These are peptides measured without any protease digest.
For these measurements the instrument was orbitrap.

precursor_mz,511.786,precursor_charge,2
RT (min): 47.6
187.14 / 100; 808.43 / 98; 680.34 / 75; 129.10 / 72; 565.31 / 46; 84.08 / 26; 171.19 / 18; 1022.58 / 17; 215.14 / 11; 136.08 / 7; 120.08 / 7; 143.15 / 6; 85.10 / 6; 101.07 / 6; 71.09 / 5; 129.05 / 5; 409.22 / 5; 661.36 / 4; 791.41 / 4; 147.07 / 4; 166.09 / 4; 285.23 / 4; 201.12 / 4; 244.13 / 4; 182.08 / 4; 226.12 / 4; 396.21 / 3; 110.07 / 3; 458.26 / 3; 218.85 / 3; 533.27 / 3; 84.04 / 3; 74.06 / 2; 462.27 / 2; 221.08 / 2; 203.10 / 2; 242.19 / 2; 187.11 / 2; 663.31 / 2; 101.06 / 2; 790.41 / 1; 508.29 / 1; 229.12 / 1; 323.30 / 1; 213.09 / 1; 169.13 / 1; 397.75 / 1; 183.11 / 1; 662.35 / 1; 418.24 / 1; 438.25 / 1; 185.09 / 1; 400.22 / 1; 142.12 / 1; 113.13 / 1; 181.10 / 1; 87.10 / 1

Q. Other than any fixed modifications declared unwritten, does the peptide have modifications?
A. None to report.

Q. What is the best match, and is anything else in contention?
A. TIKDGVSRF (confident)

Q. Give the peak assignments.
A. a2 at 187.14 | y7 at 808.43 | y6 at 680.34 | y5 at 565.31 | imm. K-NH3 at 84.08 | b2 at 215.14 | imm. F at 120.08 | y3 at 409.22 | y7-NH3 at 791.41 | y1 at 166.09 | internal KD at 244.13 | y7-NH3^2 at 396.21 | b4 at 458.26 | a1 at 74.06 | internal IK at 242.19 | internal VS at 187.11 | y6-NH3 at 663.31 | y4 at 508.29

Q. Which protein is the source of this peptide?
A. Inositol polyphosphate multikinase (IPMK, Q8NFU5), residues 206 to 214.